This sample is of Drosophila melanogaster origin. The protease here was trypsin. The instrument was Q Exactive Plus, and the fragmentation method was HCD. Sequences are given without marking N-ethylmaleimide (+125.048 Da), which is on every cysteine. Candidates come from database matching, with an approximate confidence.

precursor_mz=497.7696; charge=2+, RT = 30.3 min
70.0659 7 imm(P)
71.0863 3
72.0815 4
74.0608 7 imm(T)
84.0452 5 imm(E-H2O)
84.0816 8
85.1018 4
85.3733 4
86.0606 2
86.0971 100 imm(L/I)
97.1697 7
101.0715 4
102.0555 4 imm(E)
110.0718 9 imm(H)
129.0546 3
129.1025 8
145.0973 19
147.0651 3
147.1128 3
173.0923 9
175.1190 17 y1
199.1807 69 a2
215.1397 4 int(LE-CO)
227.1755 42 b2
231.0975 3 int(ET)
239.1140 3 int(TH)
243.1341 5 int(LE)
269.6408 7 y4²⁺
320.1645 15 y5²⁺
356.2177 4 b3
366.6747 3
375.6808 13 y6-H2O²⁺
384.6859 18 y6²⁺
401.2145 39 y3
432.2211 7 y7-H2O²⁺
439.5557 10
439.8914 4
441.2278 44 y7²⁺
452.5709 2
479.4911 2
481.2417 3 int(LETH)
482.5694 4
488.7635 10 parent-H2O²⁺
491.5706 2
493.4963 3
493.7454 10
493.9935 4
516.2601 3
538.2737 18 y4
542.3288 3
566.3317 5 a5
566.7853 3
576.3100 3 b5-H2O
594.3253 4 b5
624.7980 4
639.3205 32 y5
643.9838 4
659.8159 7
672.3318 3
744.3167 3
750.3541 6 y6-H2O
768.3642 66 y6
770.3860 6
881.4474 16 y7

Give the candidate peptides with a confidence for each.
ILETHPER, 99%